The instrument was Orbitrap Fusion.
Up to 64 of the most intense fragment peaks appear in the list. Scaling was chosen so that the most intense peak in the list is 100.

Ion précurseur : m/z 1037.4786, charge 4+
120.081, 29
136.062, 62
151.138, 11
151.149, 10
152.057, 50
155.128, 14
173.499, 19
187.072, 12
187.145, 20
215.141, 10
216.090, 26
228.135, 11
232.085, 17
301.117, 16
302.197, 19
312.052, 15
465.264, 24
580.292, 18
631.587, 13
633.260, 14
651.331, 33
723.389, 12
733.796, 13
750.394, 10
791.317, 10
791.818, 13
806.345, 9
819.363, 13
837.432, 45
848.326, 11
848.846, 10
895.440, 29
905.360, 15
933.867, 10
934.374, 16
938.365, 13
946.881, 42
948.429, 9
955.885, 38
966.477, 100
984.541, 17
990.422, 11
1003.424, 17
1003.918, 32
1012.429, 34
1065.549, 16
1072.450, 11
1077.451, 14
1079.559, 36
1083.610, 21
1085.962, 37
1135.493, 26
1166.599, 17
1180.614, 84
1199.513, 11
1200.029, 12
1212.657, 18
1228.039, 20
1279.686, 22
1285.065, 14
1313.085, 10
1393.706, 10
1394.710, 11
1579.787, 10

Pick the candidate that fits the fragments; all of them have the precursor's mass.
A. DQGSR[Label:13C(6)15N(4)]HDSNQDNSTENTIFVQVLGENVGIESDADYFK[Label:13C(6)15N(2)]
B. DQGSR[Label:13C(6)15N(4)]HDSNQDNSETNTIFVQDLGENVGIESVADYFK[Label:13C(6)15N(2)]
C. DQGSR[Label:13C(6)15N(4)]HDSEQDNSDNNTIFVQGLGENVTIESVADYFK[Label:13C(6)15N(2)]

C fits best. Ion types: b and y; matched: 8 for A, 12 for B and 27 for C.

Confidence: 99%
Assignments: 966.477 y8 | 1180.614 y10 | 837.432 y7 | 946.881 b17-H2O 2+ | 955.885 b17 2+ | 1085.962 b19 2+ | 1079.559 y9 | 1012.429 b18 2+ | 651.331 y5 | 1003.918 b18-NH3 2+ | 120.081 imm. F | 1135.493 b20 2+ | 465.264 y3 | 1279.686 y11 | 187.145 TI-CO internal | 1228.039 b22 2+ | 302.197 y2 | 580.292 y4 | 1003.424 b18-H2O 2+ | 301.117 b3 | 905.360 b16 2+ | 155.128 y1 | 633.260 b11 2+ | 1077.451 b19-NH3 2+ | 733.796 b13 2+ | 791.818 b14 2+ iso1 | 1200.029 b21 2+ iso1 | 187.072 GE internal | 848.326 b15 2+ | 1199.513 b21 2+ | 228.135 VQ internal | 1394.710 y12 iso1 | 1579.787 y14 | 750.394 y6 | 791.317 b14 2+ | 1393.706 y12 | 215.141 TI internal | 1313.085 b24 2+ | 806.345 b7